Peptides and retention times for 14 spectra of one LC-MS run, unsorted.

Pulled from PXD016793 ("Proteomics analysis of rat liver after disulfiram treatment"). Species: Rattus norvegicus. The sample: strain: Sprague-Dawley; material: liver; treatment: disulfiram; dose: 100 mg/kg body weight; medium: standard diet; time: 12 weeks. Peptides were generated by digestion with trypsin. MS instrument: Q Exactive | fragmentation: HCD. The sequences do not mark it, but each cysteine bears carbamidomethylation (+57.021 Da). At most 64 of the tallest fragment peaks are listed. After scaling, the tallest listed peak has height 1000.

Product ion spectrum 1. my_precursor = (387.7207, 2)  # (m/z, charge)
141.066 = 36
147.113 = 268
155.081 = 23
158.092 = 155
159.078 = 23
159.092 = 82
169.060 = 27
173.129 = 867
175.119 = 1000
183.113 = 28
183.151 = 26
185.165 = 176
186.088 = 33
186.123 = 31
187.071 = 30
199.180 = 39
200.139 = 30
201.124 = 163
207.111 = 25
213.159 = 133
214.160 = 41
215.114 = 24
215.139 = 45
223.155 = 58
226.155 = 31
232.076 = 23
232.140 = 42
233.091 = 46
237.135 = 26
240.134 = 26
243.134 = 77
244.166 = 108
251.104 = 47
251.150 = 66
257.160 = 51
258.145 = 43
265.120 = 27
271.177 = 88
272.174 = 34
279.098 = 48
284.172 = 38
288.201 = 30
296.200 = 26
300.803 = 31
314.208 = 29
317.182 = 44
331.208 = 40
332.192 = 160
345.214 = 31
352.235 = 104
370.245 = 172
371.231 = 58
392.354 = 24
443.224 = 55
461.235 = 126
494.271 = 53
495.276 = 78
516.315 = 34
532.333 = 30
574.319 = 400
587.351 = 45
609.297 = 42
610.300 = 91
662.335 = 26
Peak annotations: y1 at 147.113; y3 at 332.192; y4 at 461.235; y5 at 574.319; b2 at 201.124; b3 at 314.208; y2-H2O at 257.160; y2-NH3 at 258.145; y4-H2O at 443.224; b2-H2O at 183.113; b3-H2O at 296.200; a2 at 173.129
Sequence: SLLEGQK
Chance of being right: 90%
Alternative assignments: nothing close
Elution time: 37.6 minutes

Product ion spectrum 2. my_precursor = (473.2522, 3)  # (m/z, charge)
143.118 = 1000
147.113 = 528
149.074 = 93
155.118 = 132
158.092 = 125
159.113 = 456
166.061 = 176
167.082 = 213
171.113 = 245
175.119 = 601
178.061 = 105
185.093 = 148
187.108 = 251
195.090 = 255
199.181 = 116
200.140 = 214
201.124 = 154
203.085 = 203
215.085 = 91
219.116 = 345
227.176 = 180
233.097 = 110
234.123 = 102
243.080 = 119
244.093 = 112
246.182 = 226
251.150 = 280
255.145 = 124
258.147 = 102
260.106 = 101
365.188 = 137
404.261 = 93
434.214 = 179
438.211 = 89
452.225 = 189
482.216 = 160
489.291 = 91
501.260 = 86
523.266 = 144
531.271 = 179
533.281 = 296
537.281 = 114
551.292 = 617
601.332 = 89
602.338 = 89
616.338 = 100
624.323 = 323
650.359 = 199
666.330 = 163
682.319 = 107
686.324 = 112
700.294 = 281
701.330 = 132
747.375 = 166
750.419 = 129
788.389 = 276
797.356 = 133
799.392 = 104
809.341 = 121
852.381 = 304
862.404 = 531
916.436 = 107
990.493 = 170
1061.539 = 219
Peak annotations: y1 at 175.119; y3 at 489.291; y5 at 747.375; y6 at 862.404; y7 at 990.493; y8 at 1061.539; y8^2 at 531.271; y10^2 at 624.323; b2 at 171.113; b3 at 258.147; y1-NH3 at 158.092; y5-H2O^2 at 365.188; a2 at 143.118
Sequence: AVSVAKDEEWKR
Chance of being right: 99%
Alternative assignments: nothing close
Elution time: 41.0 minutes

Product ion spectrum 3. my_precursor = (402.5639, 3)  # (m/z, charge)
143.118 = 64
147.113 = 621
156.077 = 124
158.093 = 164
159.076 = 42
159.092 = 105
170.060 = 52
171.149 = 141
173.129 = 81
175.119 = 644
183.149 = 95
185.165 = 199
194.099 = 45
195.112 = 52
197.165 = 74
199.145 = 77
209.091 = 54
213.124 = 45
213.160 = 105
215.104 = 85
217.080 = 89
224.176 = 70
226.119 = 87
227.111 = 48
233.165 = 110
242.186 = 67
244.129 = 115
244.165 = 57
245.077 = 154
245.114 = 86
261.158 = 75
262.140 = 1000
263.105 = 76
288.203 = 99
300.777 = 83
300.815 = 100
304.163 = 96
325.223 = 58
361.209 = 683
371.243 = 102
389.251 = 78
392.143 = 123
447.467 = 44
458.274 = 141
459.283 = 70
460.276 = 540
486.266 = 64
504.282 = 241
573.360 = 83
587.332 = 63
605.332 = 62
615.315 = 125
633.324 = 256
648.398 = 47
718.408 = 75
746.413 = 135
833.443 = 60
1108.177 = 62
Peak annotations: y1 at 147.113; y2 at 262.140; y3 at 361.209; y4 at 460.276; y5 at 573.360; b2 at 242.186; b3 at 389.251; b4 at 504.282; b5 at 633.324; b6 at 746.413; y2-H2O at 244.129; y2-NH3 at 245.114; b2-H2O at 224.176; b3-H2O at 371.243; b4-H2O at 486.266; b5-H2O at 615.315; a5 at 605.332; a6 at 718.408; VV-CO internal at 171.149; LV-CO internal at 185.165; VV internal at 199.145; LV internal at 213.160; VD internal at 215.104; DE-CO internal at 217.080; LF-CO internal at 233.165; DE internal at 245.077; LF internal at 261.158; FD internal at 263.105; FDE internal at 392.143
Sequence: KLFDELVVDK
Chance of being right: 99%
Alternative assignments: nothing close
Elution time: 89.9 minutes

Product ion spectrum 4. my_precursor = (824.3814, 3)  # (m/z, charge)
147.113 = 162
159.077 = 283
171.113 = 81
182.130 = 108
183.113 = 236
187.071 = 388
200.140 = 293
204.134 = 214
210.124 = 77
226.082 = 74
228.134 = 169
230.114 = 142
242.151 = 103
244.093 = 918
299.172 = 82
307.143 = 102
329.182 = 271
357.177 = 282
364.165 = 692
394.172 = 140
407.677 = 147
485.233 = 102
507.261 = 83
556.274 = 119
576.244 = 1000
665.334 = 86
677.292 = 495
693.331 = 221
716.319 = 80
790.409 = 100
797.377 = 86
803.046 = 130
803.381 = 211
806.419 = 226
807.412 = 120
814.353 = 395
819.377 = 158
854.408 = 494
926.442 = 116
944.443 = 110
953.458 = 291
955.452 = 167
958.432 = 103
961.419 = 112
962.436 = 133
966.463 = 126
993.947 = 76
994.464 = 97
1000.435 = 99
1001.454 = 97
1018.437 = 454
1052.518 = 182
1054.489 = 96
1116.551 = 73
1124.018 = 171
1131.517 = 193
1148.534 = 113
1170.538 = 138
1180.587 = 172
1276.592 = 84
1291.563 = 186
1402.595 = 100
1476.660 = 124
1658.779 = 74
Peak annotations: y1 at 147.113; y2 at 204.134; y3 at 364.165; y5 at 576.244; y6 at 677.292; y7 at 814.353; y7^2 at 407.677; y8 at 961.419; y9 at 1018.437; y10 at 1131.517; y11 at 1291.563; y16^2 at 958.432; y17^2 at 993.947; b2 at 187.071; b3 at 244.093; b4 at 357.177; b5 at 485.233; b6 at 556.274; b7 at 693.331; b8 at 806.419; b9 at 953.458; b10 at 1052.518; b11 at 1180.587; b19^2 at 1054.489; y9-H2O at 1000.435; y12-NH3 at 1402.595; b3-H2O at 226.082; a2 at 159.077; a4 at 329.182; a7 at 665.334; prec-CH4SO^3 at 803.046; GL internal at 171.113; VQ-CO internal at 200.140; VQ internal at 228.134; LQ internal at 242.151; GLQ internal at 299.172; prec-CH4SO^3 iso1 at 803.381
Sequence: DAGLQAHLM(+15.99)VQCLGFHTPDCGK
Chance of being right: 99%
Alternative assignments: nothing close
Elution time: 102.2 minutes

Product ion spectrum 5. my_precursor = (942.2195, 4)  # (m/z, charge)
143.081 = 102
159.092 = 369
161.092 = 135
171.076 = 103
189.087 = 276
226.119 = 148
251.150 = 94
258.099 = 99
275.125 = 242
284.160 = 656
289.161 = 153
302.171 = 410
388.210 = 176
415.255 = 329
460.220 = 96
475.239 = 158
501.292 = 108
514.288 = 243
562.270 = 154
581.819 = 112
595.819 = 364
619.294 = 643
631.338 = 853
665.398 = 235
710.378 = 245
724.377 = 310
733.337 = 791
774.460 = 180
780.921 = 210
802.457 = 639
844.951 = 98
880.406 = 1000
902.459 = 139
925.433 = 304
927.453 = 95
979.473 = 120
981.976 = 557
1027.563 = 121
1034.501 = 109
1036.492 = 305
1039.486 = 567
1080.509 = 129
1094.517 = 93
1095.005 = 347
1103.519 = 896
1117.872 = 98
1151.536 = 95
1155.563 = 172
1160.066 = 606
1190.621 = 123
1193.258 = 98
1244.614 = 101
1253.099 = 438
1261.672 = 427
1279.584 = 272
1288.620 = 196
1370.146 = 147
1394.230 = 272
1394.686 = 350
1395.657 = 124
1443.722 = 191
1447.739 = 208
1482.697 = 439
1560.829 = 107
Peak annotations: y3 at 289.161; y4 at 475.239; y5 at 562.270; y6 at 619.294; y7 at 733.337; y8 at 880.406; y9 at 979.473; y10 at 1036.492; y12 at 1279.584; y17^2 at 925.433; y18^2 at 981.976; y19^2 at 1039.486; y20^2 at 1103.519; y21^2 at 1160.066; y22^2 at 1253.099; y23^2 at 1288.620; y24^2 at 1370.146; y26^2 at 1482.697; y27^3 at 1034.501; y29^3 at 1117.872; y30^3 at 1155.563; y31^3 at 1193.258; b2 at 189.087; b3 at 302.171; b4 at 415.255; b6 at 665.398; b7 at 802.457; b9 at 1027.563; b9^2 at 514.288; b10 at 1190.621; b10^2 at 595.819; b11 at 1261.672; b11^2 at 631.338; b12 at 1447.739; b12^2 at 724.377; b13 at 1560.829; b13^2 at 780.921; b14^2 at 844.951; b15^2 at 902.459; b25^2 at 1443.722; y20-H2O^2 at 1094.517; y20-NH3^2 at 1095.005; y21-NH3^2 at 1151.536; b2-H2O at 171.076; b3-H2O at 284.160; a2 at 161.092; a7 at 774.460; PQ internal at 226.119; IH internal at 251.150; HH internal at 275.125; IHH internal at 388.210; PQYA internal at 460.220; LIHH internal at 501.292; W immonium at 159.092
Sequence: STLLIHHPQYAWLQDLGLREDNEGVFNGSWGGR
Chance of being right: 99%
Alternative assignments: nothing close
Elution time: 133.0 minutes

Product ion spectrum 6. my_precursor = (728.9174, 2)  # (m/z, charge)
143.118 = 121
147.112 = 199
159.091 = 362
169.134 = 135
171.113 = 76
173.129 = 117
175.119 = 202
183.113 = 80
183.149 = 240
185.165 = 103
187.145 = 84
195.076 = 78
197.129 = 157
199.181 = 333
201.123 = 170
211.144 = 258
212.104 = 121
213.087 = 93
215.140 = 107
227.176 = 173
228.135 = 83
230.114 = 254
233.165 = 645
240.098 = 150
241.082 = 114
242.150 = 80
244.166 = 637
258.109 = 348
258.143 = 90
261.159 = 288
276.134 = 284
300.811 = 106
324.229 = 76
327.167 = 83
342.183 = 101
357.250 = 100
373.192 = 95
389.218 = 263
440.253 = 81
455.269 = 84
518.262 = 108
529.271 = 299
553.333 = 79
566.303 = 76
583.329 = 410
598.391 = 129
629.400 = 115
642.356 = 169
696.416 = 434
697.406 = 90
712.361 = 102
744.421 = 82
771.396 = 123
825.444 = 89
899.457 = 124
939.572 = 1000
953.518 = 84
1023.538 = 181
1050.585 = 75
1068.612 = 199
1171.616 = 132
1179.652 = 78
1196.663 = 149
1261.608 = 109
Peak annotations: y1 at 147.112; y2 at 244.166; y3 at 357.250; y5 at 598.391; y8 at 939.572; y9 at 1068.612; y10 at 1196.663; b2 at 261.159; b3 at 389.218; b4 at 518.262; y10-NH3 at 1179.652; a2 at 233.165; PLM internal at 342.183; MLQ internal at 373.192; PLML internal at 455.269; PLMLQ internal at 583.329; PLMLQI internal at 696.416
Sequence: LFQEPLMLQIPK
Chance of being right: 99%
Alternative assignments: nothing close
Probable co-eluting peptide: LPASALLGEENKGFYYLM(+15.99)QELPQER, charge 4, m/z 728.87; its peaks: y1 at 175.119; b2 at 211.144; b5 at 440.253; y4 at 529.271; b6 at 553.333; y5 at 642.356; y6 at 771.396; y7 at 899.457
Elution time: 134.0 minutes

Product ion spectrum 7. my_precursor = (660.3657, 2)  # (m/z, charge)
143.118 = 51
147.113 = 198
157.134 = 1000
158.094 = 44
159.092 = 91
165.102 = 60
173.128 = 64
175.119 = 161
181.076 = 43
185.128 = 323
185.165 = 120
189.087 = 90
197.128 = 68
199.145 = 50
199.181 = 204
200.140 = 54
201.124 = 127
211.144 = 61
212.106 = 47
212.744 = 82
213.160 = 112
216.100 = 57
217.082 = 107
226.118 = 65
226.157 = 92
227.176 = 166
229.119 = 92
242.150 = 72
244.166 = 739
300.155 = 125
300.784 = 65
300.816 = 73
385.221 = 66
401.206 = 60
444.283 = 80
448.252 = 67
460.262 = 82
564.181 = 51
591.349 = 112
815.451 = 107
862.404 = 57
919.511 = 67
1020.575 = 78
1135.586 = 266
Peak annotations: y1 at 147.113; y2 at 244.166; y4 at 444.283; y5 at 591.349; y8 at 919.511; y8^2 at 460.262; y9 at 1020.575; y10 at 1135.586; b2 at 185.128; b3 at 300.155; b4 at 401.206; y2-H2O at 226.157; a2 at 157.134; SI-CO internal at 173.128; TS internal at 189.087; SI internal at 201.124; IP internal at 211.144; SQ internal at 216.100; DT internal at 217.082; ID internal at 229.119; QL internal at 242.150
Sequence: AIDTSQLFSIPK
Chance of being right: 99%
Alternative assignments: nothing close
Elution time: 116.6 minutes

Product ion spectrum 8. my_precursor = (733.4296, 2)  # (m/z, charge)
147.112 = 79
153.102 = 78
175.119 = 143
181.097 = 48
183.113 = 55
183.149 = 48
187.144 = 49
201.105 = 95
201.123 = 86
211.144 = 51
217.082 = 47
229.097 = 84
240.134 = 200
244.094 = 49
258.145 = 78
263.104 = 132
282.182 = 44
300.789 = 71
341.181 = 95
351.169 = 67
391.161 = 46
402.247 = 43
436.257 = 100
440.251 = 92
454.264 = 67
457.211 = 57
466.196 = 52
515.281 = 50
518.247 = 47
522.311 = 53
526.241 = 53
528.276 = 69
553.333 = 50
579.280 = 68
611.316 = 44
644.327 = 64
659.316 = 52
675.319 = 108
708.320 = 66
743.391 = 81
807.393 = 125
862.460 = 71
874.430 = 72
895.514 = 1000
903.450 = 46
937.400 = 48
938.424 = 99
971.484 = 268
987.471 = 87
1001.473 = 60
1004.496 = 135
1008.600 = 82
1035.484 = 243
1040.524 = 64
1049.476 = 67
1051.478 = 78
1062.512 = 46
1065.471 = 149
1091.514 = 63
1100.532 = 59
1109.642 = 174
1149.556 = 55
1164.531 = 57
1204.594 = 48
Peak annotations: y1 at 175.119; y4 at 522.311; y7 at 895.514; y8 at 1008.600; y9 at 1109.642; b3 at 258.145; b3-H2O at 240.134; b5-H2O at 440.251; b6-H2O at 553.333
Sequence: GTVVTIPIYPLHR
Chance of being right: 99%
Alternative assignments: nothing close
Elution time: 112.3 minutes

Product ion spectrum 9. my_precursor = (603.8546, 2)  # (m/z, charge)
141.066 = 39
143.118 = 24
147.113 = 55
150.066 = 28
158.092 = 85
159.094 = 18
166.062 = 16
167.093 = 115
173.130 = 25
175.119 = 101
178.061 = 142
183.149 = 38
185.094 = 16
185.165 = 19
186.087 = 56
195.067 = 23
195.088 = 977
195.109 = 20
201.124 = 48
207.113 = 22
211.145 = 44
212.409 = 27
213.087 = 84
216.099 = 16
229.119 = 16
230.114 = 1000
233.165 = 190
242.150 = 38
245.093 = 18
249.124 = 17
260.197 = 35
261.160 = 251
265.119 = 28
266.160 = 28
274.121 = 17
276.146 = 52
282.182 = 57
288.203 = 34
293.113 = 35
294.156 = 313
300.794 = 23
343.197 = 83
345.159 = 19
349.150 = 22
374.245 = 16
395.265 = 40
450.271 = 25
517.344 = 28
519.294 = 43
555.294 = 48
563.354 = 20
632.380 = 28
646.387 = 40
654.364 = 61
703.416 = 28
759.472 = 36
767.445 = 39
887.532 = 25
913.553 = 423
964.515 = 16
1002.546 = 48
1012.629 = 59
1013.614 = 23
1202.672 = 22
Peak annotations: y1 at 147.113; y2 at 260.197; y4 at 519.294; y5 at 632.380; y6 at 703.416; y8 at 913.553; y9 at 1012.629; b2 at 195.088; b3 at 294.156; b3-H2O at 276.146; a2 at 167.093; a3 at 266.160; PL-CO internal at 183.149; PL internal at 211.145; LC internal at 274.121; PLA internal at 282.182; ALC internal at 345.159; PLAL internal at 395.265; PLALC internal at 555.294; PLALCV internal at 654.364
Sequence: GHVPLALCVLK
Chance of being right: 99%
Alternative assignments: nothing close
Elution time: 95.2 minutes

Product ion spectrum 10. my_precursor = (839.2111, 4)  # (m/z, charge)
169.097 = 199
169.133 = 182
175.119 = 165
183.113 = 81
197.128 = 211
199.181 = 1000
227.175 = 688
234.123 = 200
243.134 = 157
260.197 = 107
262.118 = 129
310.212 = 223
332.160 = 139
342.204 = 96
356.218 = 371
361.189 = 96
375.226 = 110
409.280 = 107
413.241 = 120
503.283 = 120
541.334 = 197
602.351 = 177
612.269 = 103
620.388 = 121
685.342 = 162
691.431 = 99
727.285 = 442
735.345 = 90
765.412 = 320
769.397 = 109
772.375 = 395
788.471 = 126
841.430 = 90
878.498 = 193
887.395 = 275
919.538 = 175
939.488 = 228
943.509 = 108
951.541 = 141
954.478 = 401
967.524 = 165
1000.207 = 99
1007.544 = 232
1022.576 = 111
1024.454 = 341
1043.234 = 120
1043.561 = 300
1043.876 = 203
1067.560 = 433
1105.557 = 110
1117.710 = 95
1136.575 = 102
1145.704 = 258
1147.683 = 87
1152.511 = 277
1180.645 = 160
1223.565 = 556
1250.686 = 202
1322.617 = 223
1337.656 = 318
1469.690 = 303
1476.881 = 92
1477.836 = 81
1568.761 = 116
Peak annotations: y1 at 175.119; y5 at 685.342; y6 at 772.375; y7 at 887.395; y8 at 1024.454; y9 at 1152.511; y10 at 1223.565; y10^2 at 612.269; y11 at 1322.617; y12 at 1469.690; y12^2 at 735.345; y13 at 1568.761; y14^2 at 841.430; y16^2 at 939.488; y25^3 at 943.509; y27^3 at 1000.207; y28^3 at 1043.234; b2 at 227.175; b3 at 356.218; b11 at 1145.704; b14 at 1476.881; a2 at 199.181; a11 at 1117.710; AP internal at 169.097; PV-CO internal at 169.133; PV internal at 197.128; LE internal at 243.134; PVL internal at 310.212; PAY internal at 332.160; LEV internal at 342.204; PVLV internal at 409.280; LEVA internal at 413.241; PARPVV internal at 620.388; y28^3 iso1 at 1043.561
Sequence: LLEVAPARPVVPAYPVLVFVAQHDSPEFHR
Chance of being right: 99%
Alternative assignments: nothing close
Elution time: 134.8 minutes

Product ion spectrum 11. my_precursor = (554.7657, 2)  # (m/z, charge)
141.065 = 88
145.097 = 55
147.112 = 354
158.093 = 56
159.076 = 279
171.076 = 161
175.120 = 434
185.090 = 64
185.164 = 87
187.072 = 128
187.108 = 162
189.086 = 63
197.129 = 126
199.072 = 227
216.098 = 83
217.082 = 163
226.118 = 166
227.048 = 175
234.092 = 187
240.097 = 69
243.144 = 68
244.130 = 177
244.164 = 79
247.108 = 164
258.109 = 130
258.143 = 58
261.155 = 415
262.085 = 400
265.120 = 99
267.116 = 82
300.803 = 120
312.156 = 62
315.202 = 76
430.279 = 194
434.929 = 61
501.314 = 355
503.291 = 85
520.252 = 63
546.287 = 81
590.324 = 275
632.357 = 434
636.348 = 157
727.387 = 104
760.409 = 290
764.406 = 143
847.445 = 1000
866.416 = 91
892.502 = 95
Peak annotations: y1 at 175.120; y4 at 430.279; y5 at 501.314; y6 at 632.357; y7 at 760.409; y8 at 847.445; b2 at 262.085; y1-NH3 at 158.093; a2 at 234.092
Sequence: TCSQMAGVVR
Chance of being right: 99%
Alternative assignments: nothing close
Elution time: 45.8 minutes

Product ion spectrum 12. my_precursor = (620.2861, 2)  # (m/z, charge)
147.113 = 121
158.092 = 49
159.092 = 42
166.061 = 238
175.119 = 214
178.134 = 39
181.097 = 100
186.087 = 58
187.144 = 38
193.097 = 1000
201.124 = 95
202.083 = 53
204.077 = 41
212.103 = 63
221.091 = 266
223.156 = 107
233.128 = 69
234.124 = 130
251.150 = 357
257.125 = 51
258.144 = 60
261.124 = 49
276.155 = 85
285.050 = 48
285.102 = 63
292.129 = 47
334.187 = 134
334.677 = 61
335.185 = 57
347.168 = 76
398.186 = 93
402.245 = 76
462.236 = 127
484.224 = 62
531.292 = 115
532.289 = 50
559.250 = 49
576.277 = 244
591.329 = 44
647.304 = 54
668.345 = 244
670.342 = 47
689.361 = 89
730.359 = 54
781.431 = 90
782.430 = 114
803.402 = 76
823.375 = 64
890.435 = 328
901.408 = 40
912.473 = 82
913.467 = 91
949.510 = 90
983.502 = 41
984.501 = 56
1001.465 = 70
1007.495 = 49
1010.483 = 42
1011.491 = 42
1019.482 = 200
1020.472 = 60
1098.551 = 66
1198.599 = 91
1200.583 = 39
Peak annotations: y1 at 147.113; y2 at 276.155; y3 at 462.236; y4 at 576.277; y5 at 689.361; y6 at 803.402; y7 at 890.435; y8 at 1019.482; b2 at 221.091; y2-H2O at 258.144; y4-NH3 at 559.250; y8-H2O at 1001.465; a2 at 193.097; SN internal at 202.083; W immonium at 159.092
Sequence: GYESNINWEK
Chance of being right: 99%
Alternative assignments: nothing close
Probable co-eluting peptide: IHM(+15.99)PYTNAMIHEVQR, charge 3, m/z 619.30; its peaks: y1 at 175.119; b2 at 251.150; b3 at 398.186; y3 at 402.245; y4 at 531.292; y5 at 668.345; y6 at 781.431; y7 at 912.473; y8 at 983.502; y10 at 1198.599
Elution time: 65.2 minutes

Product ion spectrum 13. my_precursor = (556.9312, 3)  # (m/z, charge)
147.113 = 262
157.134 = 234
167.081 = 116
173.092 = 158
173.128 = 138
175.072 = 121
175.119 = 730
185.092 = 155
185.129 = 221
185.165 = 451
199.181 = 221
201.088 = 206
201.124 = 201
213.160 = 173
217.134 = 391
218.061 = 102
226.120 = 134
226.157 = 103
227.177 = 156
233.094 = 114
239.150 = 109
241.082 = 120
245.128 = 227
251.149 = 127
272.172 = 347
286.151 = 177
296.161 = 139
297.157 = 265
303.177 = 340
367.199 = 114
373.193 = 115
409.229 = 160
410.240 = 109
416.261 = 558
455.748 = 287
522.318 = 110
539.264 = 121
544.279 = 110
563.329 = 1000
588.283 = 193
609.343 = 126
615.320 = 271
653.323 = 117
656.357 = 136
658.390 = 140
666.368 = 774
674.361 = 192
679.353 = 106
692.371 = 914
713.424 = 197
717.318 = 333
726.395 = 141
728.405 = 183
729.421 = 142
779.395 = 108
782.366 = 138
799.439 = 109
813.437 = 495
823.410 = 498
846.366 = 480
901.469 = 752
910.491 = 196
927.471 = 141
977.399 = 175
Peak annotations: y1 at 175.119; y2 at 303.177; y3 at 416.261; y4 at 563.329; y5 at 692.371; y6 at 823.410; b2 at 226.157; b3 at 373.193; b5 at 588.283; b6 at 717.318; b7 at 846.366; b8 at 977.399; y2-NH3 at 286.151; y5-H2O at 674.361; b6-CH4SO at 653.323; b7-CH4SO at 782.366
Sequence: KPM(+15.99)SQEEMEFIQR
Chance of being right: 99%
Alternative assignments: nothing close
Elution time: 64.0 minutes

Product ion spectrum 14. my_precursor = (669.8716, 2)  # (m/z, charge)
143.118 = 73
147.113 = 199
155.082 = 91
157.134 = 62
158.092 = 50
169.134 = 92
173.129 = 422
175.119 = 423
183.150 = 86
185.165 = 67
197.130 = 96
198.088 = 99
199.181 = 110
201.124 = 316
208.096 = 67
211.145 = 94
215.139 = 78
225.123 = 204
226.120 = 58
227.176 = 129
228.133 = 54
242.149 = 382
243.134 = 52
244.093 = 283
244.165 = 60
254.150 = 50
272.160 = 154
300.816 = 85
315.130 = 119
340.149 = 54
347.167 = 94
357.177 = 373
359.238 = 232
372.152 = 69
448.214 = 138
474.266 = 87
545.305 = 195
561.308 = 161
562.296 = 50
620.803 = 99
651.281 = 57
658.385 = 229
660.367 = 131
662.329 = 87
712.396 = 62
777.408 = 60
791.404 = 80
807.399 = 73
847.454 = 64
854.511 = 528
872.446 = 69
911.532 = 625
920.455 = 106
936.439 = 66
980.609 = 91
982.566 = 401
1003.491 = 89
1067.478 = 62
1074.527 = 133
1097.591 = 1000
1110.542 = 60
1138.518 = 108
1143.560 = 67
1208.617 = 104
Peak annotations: y1 at 175.119; y3 at 359.238; y4 at 474.266; y5 at 545.305; y6 at 658.385; y8 at 854.511; y9 at 911.532; y10 at 982.566; y11 at 1097.591; b2 at 242.149; b3 at 357.177; y1-NH3 at 158.092; y12-NH3 at 1208.617; b2-NH3 at 225.123; b3-NH3 at 340.149; b8-NH3 at 777.408; b9-H2O at 847.454; GP internal at 155.082; PV-CO internal at 169.134; PV internal at 197.130; AGP internal at 226.120; QD internal at 244.093; GPV internal at 254.150; QDA internal at 315.130; QDAG internal at 372.152
Sequence: IQDAGPVLADALR
Chance of being right: 99%
Alternative assignments: nothing close
Elution time: 98.9 minutes